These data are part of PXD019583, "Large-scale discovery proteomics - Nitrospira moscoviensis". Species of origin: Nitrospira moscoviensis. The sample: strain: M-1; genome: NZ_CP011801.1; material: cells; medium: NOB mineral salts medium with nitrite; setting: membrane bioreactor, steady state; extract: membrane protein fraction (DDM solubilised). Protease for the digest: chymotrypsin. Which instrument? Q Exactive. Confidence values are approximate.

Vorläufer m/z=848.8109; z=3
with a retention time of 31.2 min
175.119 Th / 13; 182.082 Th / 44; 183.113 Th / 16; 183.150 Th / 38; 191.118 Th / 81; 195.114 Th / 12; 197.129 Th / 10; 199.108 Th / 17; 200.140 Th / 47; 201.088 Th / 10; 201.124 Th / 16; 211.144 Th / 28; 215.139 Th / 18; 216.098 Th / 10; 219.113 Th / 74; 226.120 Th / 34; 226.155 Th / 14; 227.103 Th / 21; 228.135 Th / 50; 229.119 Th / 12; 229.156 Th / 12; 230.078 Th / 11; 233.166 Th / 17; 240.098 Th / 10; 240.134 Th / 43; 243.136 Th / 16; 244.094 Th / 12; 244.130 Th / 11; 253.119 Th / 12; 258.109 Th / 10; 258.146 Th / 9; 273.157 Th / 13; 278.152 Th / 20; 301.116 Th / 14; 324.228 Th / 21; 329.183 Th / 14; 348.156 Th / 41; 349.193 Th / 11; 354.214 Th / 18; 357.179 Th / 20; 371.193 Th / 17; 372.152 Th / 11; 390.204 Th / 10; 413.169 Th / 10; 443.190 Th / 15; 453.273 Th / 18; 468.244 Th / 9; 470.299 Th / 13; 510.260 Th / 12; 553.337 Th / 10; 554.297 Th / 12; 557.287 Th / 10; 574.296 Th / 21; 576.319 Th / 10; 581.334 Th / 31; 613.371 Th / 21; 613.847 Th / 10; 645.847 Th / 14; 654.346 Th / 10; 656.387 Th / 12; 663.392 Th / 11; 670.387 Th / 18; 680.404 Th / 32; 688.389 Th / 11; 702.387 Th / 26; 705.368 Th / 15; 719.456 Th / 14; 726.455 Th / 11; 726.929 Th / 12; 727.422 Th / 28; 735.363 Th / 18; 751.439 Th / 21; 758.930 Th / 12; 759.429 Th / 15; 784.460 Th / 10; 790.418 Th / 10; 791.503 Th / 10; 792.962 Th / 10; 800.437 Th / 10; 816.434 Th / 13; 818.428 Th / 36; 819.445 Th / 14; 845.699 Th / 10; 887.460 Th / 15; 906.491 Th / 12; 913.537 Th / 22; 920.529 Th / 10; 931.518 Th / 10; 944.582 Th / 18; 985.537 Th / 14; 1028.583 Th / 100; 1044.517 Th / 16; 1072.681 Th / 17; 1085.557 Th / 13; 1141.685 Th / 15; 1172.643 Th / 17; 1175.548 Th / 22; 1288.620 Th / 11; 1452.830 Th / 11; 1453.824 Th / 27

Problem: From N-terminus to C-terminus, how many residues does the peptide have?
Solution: Length: 22 residues.

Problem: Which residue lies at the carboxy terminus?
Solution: M = methionine.

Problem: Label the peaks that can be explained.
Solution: {"a2+": 200.14, "b2+": 228.14, "b4++": 243.14, "y2+": 278.15, "int LLP": 324.23, "a3+": 329.18, "y3+": 349.19, "b3+": 357.18, "int LEQ": 371.19, "int PILE": 453.27, "b4-NH3+": 468.24, "int KDLL": 470.30, "y5+": 576.32, "int PILEQ": 581.33, "b5+": 613.37, "b11++": 645.85, "int PILEQV": 680.40, "b12++": 702.39, "y6+": 705.37, "b6+": 726.46, "b13++": 758.93, "b13++ isotope": 759.43, "y7-H2O+": 800.44, "y8-H2O+": 913.54, "b16++": 920.53, "y8+": 931.52, "y9+": 1028.58, "y10+": 1141.69}

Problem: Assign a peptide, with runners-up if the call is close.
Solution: INEKKISSM[Oxidation]KDLLPILEQVAKM (0.99)

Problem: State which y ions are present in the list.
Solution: y2, y3, y5, y6, y8, y9 and y10.